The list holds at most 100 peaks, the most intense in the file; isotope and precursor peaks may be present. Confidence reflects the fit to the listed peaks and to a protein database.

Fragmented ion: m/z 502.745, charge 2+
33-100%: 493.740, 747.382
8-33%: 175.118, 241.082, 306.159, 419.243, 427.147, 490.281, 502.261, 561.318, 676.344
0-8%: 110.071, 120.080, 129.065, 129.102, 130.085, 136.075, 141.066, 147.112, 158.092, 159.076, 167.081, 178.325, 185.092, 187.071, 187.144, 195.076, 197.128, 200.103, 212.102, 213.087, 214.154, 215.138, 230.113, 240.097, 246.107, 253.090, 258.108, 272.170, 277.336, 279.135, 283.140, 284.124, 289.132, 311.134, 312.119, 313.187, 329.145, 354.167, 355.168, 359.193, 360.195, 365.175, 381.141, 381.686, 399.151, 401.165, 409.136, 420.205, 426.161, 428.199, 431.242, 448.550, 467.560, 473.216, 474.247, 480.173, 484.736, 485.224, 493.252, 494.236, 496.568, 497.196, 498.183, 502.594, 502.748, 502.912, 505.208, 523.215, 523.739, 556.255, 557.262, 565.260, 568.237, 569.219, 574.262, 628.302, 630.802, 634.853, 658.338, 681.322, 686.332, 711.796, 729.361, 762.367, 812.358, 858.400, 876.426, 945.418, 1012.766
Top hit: QEADAAIMR (0.99)
Backbone bonds with an ion: 8 of 8
Observed mass: 1003.475 Da
Stretches of unproven order: none
What each peak is:
- 158.092: y1-17
- 159.076: int. AD-28
- 175.118: y1
- 187.071: int. AD
- 230.113: a2
- 240.097: b2-18
- 241.082: b2-17
- 258.108: b2
- 289.132: y2-17
- 306.159: y2
- 311.134: b3-18
- 312.119: b3-17
- 329.145: b3
- 419.243: y3
- 426.161: b4-18
- 427.147: b4-17
- 490.281: y4
- 493.740: prec-18(2+)
- 494.236: prec-17(2+)
- 497.196: b5-18
- 498.183: b5-17
- 502.748: prec(2+)
- 561.318: y5
- 568.237: b6-18
- 569.219: b6-17
- 658.338: y6-18
- 676.344: y6
- 681.322: b7-18
- 747.382: y7
- 812.358: b8-18
- 876.426: y8

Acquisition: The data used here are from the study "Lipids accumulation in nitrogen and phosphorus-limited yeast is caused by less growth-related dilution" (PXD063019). Organisms in this study: Yarrowia lipolytica and Rhodotorula toruloides. Conditions of this sample: strain: IFO0880; material: cells; method: label-free data-dependent acquisition, Orbitrap Fusion Lumos. The proteins had been digested by trypsin. Peptide fragmentation: HCD.